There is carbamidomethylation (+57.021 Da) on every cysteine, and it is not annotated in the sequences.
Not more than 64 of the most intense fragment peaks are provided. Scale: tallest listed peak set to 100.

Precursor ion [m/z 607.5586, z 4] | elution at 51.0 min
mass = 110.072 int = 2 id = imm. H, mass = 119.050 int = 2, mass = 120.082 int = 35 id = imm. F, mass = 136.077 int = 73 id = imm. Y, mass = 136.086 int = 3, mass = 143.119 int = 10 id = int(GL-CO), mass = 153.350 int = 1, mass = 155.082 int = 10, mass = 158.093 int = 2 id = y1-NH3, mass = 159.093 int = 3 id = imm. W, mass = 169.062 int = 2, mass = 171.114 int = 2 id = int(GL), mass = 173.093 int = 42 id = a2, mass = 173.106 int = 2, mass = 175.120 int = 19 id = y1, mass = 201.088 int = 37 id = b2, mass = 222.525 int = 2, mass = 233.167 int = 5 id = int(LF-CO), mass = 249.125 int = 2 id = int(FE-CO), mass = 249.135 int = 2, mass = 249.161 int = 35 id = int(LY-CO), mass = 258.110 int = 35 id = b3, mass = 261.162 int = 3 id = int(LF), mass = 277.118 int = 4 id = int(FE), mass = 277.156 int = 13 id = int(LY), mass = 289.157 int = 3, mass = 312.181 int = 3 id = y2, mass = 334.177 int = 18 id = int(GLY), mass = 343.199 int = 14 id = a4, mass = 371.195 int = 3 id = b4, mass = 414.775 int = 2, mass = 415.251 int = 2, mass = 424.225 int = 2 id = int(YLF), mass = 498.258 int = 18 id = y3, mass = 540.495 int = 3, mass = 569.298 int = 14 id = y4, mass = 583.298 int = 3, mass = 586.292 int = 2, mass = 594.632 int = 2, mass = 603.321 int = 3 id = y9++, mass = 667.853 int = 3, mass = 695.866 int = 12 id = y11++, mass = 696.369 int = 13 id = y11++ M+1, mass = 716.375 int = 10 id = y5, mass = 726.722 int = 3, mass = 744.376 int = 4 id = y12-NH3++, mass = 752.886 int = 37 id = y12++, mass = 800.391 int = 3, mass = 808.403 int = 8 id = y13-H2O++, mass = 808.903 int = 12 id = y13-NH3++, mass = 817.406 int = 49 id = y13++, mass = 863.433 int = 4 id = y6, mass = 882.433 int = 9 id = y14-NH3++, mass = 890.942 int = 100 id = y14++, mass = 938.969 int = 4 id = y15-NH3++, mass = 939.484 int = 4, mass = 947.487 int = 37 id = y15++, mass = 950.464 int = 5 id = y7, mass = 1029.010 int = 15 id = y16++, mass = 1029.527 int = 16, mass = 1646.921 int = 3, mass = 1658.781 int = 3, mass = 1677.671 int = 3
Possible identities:
* AEGLYLFENGQRVSFFAWHR - 99%
PTMs: none; Formula: C114H159N31O29; Share of listed intensity explained: 90%; Cleavages seen: 16 of 19; Neutral mass: 2426.205 Da; Residues whose order the peaks leave open: A1-E2, G10-Q11, R12-V13

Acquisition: The biological source of the sample is Homo sapiens. Proteins were cut into peptides with trypsin. Tandem mass spectra were obtained by HCD.